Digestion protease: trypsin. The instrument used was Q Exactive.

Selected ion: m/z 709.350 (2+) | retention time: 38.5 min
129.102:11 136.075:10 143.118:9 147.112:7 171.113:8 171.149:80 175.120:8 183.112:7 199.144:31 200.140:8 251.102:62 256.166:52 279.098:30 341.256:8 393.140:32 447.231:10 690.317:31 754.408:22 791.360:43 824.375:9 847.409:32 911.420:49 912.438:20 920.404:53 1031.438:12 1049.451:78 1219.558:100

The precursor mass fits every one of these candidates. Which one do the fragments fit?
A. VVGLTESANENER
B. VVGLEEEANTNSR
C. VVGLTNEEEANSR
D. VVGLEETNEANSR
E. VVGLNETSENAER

Choice D (VVGLEETNEANSR).

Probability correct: 99%
Ion assignments: 143.118 GL-CO internal; 171.113 GL internal; 171.149 a2; 175.120 y1; 199.144 b2; 256.166 b3; 447.231 y4; 690.317 y6; 791.360 y7; 920.404 y8; 1031.438 y9-H2O; 1049.451 y9; 1219.558 y11